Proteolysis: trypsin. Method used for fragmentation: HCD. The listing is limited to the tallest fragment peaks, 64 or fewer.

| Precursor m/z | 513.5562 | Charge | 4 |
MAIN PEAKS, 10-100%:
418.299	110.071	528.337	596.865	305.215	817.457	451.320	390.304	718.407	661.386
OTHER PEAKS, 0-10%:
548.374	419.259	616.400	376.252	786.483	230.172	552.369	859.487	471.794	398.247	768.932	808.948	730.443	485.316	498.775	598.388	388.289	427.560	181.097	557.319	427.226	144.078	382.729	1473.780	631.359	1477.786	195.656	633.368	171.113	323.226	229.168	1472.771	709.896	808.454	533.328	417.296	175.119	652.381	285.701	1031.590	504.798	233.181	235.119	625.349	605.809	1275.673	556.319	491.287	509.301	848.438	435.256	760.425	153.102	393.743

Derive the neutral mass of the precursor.
Applying (m/z − 1.00728) × 4 yields 2050.196 Da.

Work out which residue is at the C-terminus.
That is lysine (K).

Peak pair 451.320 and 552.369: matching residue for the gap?
The spacing of 101.049 matches threonine (T), whose residue mass is 101.048.

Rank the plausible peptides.
[TMTpro]-IPTNEHLRPHTK[TMTpro] - 0.99

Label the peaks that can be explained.
* 451.320 = y1 +K[TMTpro]
* 552.369 = y2 +T
* 786.483 = y4 +PH
* 393.743 = y4²⁺
* 471.794 = y5²⁺ +R
* 528.337 = y6²⁺ +L
* 596.865 = y7²⁺ +H
* 398.247 = y7³⁺
* 661.386 = y8²⁺ +E
* 718.407 = y9²⁺ +N
* 768.932 = y10²⁺ +T
* 817.457 = y11²⁺ +P
* 418.299 = b1 +[TMTpro]-I
* 616.400 = b3 +PT
* 730.443 = b4 +N
* 859.487 = b5 +E
* 498.775 = b6²⁺ +H
* 633.368 = b8²⁺ +LR
* 652.381 = y8-H2O²⁺
* 709.896 = y9-NH3²⁺
* 760.425 = y10-NH3²⁺
* 808.454 = y11-H2O²⁺
* 808.948 = y11-NH3²⁺
* 598.388 = b3-H2O
* 390.304 = a1
* 509.301 = precursor-NH3⁴⁺
* 235.119 = int. PH
* 110.071 = imm H
* 305.215 = tag ion

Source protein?
Transformation/transcription domain-associated protein (TRRAP, Q9Y4A5), residues 100 to 111.

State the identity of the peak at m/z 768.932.
m/z 768.932 = y10²⁺; the last 10 residues (TNEHLRPHTK), charge 2+.